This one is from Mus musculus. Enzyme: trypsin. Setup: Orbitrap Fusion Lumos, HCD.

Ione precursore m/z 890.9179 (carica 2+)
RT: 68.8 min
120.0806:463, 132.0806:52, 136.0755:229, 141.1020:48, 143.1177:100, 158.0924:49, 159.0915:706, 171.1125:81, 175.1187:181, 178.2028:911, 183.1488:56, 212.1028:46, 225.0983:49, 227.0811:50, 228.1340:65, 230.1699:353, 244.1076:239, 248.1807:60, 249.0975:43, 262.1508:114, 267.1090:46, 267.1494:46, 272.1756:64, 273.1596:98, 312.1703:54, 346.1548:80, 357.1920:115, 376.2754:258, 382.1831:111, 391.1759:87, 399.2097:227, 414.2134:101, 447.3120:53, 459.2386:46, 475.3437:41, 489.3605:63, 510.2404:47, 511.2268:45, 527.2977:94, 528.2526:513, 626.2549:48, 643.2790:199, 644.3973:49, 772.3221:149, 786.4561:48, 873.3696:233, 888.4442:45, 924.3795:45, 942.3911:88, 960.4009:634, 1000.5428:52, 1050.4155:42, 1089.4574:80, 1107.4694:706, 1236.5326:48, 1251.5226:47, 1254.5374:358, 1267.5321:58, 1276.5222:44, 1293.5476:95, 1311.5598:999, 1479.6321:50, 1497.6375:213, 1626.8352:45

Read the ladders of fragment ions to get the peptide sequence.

The precursor m/z of 890.9179 at charge 2+ translates to a neutral mass of 1779.821 Da.

Reading from the C-terminal end, the y series starts at water plus a proton (19.018):
y1 175.1187: +156.1009 = R
y2 262.1508: +87.0321 = S
y3 399.2097: +137.0589 = H
y4 528.2526: +129.0429 = E
y5 643.2790: +115.0264 = D
y6 772.3221: +129.0431 = E
y7 873.3696: +101.0475 = T
y8 960.4009: +87.0313 = S
y9 1107.4694: +147.0685 = F
y10 1254.5374: +147.0680 = F
y11 1311.5598: +57.0224 = G
y12 1497.6375: +186.0777 = W
Between the last y ion and the whole peptide (MH+): 283.19 = a stretch that the mass alone does not identify

b ions read from the N-terminal end; the starting point is a proton (1.007):
b2 171.1125: +170.1052 = a gap that may be A + V, or G + L/I (this step gives no order)
b 527.2977: +356.1852 = a stretch that the mass alone does not identify

Between the cleavages of b 171.1125 and y 1497.6375, by the precursor mass: 113.09 = L/I

These singly charged ions give only part of the sequence: [170.1052 Da]LWGFFSTEDEHSR. L = Leu or Ile.

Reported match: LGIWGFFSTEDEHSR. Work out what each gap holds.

- LG: calculated 170.106, observed 170.1052
Its calculated mass is 1779.822 Da, and the precursor gives 1779.821.

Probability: 99%
Ion assignments:
  120.08 Imm-F
  143.12 a2
  158.09 y1-NH3
  159.09 Imm-W
  171.11 b2
  175.12 y1
  225.10 internal-HS
  244.11 internal-WG
  249.10 internal-EH-H2O
  262.15 y2
  267.11 internal-EH
  357.19 internal-GIW
  382.18 y3-NH3
  391.18 internal-WGF
  399.21 y3
  414.21 internal-GIWG
  510.24 y4-H2O
  511.23 y4-NH3
  527.30 b5
  528.25 y4
  626.25 y5-NH3
  643.28 y5
  772.32 y6
  873.37 y7
  942.39 y8-H2O
  960.40 y8
  1089.46 y9-H2O
  1107.47 y9
  1236.53 y10-H2O
  1254.54 y10
  1293.55 y11-H2O
  1311.56 y11
  1479.63 y12-H2O
  1497.64 y12